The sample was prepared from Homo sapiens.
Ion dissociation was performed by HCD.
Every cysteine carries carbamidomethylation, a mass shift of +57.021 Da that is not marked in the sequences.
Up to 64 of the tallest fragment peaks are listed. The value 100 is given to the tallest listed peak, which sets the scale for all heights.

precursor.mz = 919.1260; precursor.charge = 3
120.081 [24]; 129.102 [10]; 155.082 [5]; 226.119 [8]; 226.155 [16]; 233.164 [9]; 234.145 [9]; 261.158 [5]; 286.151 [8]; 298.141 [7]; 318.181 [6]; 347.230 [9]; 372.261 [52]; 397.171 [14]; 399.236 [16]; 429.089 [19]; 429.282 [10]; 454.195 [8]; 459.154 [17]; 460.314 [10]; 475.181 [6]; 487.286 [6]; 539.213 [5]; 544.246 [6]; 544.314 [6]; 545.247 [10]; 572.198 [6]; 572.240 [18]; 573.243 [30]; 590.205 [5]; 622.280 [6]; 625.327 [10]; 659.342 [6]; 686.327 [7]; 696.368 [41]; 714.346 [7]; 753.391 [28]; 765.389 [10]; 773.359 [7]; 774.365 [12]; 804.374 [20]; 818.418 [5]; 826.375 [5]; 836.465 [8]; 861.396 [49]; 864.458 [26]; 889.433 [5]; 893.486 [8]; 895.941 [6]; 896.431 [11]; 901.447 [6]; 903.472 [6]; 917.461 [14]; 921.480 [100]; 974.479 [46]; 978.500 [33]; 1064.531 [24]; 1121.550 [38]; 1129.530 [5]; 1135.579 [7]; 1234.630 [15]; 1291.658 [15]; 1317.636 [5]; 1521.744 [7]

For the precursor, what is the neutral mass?
With 1.00728 as the proton mass, (m/z − 1.00728) × 3 = 2754.356 Da.

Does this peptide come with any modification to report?
Nope.

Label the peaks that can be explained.
429.282: y4, 544.314: y5 +D, 659.342: y6 +D, 774.365: y7 +D, 861.396: y8 +S, 974.479: y9 +L, 1121.550: y10 +F, 1234.630: y11 +L, 1291.658: y12 +G, 286.151: b2 +ER, 399.236: b3 +I, 625.327: b5 +PE, 696.368: b6 +A, 864.458: b8 +PA, 921.480: b9 +G, 1317.636: b13, 1521.744: b15 +FG, 903.472: b9-H2O, 836.465: a8, 893.486: a9, 155.082: int GP, 226.119: int PAG, 226.155: int PK, 233.164: int LF-CO, 261.158: int LF, 298.141: int PEA, 318.181: int FGL, 397.171: int PPSD, 120.081: immonium F

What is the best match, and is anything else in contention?
* ERIPEAPAGPPSDFGLFLSDDDPKKG: 0.99